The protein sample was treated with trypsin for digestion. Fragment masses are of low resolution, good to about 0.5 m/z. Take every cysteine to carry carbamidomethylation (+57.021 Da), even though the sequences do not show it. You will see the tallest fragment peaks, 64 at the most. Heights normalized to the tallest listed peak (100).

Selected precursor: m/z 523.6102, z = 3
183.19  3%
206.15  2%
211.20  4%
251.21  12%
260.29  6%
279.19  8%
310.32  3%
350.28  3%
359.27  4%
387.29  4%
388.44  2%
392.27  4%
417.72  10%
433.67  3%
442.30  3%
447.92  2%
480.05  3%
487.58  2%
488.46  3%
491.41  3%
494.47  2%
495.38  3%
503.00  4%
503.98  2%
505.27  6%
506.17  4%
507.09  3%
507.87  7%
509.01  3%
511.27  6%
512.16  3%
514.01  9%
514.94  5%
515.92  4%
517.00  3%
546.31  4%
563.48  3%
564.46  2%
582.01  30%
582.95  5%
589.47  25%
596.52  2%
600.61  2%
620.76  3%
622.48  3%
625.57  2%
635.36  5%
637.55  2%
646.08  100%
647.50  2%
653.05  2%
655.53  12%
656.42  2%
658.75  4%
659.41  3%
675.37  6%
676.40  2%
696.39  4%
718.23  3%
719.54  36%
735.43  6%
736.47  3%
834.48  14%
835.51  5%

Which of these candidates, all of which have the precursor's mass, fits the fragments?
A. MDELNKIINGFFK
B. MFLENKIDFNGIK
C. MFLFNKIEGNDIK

The answer is C.

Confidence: 99%
Ion assignments:
251.21: a2
260.29: y2
279.19: b2
392.27: b3
546.31: y5
589.47: y10^2
646.08: y11^2
655.53: b11^2
675.37: y6
676.40: y6 M+1
719.54: y12^2